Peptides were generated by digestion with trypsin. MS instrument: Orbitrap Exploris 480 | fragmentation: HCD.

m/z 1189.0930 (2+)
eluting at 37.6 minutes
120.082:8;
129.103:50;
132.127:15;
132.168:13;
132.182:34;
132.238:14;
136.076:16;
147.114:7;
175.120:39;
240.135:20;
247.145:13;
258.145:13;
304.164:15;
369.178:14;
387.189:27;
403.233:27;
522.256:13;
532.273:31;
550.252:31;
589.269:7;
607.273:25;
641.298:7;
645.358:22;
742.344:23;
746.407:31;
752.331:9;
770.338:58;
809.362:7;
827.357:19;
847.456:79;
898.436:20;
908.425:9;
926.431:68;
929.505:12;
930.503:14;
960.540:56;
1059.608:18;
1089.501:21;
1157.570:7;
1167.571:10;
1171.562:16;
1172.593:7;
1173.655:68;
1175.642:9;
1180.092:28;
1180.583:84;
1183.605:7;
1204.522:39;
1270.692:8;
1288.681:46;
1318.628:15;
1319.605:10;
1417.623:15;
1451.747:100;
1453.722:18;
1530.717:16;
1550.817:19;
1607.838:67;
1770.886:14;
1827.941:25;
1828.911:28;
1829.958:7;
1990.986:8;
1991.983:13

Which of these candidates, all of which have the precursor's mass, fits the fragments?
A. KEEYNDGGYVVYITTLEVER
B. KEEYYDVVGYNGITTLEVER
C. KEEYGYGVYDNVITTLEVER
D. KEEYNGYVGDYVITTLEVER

The answer is C, KEEYGYGVYDNVITTLEVER. The number of matched b and y ions is 15 for A, 15 for B, 28 for C and 16 for D.

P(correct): 99%
Explained peaks:
- 136.076: immonium Y
- 175.120: y1
- 240.135: b2-H2O
- 258.145: b2
- 304.164: y2
- 369.178: b3-H2O
- 387.189: b3
- 403.233: y3
- 522.256: a4
- 532.273: y4
- 550.252: b4
- 589.269: b5-H2O
- 607.273: b5
- 645.358: y5
- 742.344: a6
- 746.407: y6
- 752.331: b6-H2O
- 770.338: b6
- 827.357: b7
- 847.456: y7
- 898.436: a8
- 908.425: b8-H2O
- 926.431: b8
- 960.540: y8
- 1059.608: y9
- 1089.501: b9
- 1173.655: y10
- 1180.092: parent-H2O++
- 1180.583: parent-NH3++
- 1204.522: b10
- 1288.681: y11
- 1417.623: b12
- 1451.747: y12
- 1530.717: b13
- 1550.817: y13
- 1607.838: y14
- 1770.886: y15
- 1827.941: y16
- 1990.986: y17
- 1991.983: y17 iso1